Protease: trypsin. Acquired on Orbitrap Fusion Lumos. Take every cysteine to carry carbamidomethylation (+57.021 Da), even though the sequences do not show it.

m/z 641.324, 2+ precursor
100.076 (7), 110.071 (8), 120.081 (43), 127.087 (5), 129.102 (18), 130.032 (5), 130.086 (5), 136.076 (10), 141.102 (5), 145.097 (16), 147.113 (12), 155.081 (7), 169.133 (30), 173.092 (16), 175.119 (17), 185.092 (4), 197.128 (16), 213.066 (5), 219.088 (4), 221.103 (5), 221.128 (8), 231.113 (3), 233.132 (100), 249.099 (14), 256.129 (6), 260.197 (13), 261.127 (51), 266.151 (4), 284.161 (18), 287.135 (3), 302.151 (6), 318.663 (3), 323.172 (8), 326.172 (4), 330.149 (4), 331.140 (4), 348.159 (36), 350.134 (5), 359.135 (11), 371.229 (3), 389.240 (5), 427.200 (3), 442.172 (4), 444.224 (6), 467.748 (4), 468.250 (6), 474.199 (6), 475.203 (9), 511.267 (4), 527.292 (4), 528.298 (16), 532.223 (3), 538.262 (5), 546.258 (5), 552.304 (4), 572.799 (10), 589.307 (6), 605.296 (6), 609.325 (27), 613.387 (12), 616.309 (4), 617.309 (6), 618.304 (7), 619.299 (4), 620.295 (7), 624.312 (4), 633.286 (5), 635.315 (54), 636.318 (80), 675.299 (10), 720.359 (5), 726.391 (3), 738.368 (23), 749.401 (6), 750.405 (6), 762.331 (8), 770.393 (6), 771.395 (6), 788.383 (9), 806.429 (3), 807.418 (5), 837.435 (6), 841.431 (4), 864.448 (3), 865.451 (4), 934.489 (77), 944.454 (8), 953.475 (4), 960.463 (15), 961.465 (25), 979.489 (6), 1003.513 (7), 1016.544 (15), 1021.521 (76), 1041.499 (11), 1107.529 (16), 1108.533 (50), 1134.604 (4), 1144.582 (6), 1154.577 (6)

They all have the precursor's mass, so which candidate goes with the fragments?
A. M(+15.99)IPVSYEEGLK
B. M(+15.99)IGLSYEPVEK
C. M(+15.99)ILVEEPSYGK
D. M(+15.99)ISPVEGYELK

D, namely M(+15.99)ISPVEGYELK. The counts of b and y ions that match are 7 for A, 5 for B, 5 for C and 14 for D.

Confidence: almost certain, 99%
Matched peaks:
* 147.113 = y1 +K
* 260.197 = y2 +L
* 389.240 = y3 +E
* 552.304 = y4 +Y
* 609.325 = y5 +G
* 738.368 = y6 +E
* 837.435 = y7 +V
* 934.489 = y8 +P
* 467.748 = y8^2+
* 1021.521 = y9 +S
* 511.267 = y9^2+
* 1134.604 = y10 +I
* 261.127 = b2 +M(+15.99)I
* 348.159 = b3 +S
* 129.102 = y1-H2O
* 130.086 = y1-NH3
* 371.229 = y3-H2O
* 720.359 = y6-H2O
* 1003.513 = y9-H2O
* 197.128 = b2-CH4SO
* 284.161 = b3-CH4SO
* 330.149 = b3-H2O
* 427.200 = b4-H2O
* 233.132 = a2
* 326.172 = int PVE
* 350.134 = int EGY
* 546.258 = int PVEGY
* 675.299 = int PVEGYE
* 136.076 = Y immonium